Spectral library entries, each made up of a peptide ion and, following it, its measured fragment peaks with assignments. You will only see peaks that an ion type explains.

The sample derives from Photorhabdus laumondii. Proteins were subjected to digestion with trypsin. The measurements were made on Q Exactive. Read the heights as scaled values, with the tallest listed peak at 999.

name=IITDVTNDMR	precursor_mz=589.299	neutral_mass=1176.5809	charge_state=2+
mz 86.097; h 999; id imm L/I
mz 175.119; h 61; id y1
mz 187.144; h 79; id int IT-CO
mz 189.087; h 20; id int TD-CO
mz 199.181; h 877; id a2
mz 215.140; h 37; id int IT
mz 217.083; h 57; id int TD
mz 227.176; h 268; id b2
mz 306.160; h 277; id y2
mz 316.151; h 36; id int TDV
mz 328.222; h 29; id b3
mz 330.166; h 16; id int ITD
mz 331.126; h 12; id int TND
mz 421.187; h 14; id y3
mz 429.237; h 18; id int ITDV
mz 443.253; h 28; id b4
mz 523.750; h 27; id y9-H2O²⁺
mz 535.230; h 55; id y4
mz 636.278; h 218; id y5
mz 735.345; h 222; id y6
mz 850.373; h 179; id y7
mz 933.418; h 26; id y8-H2O
mz 934.402; h 26; id y8-NH3
mz 951.421; h 944; id y8
mz 1064.506; h 81; id y9
Certainty: 0.99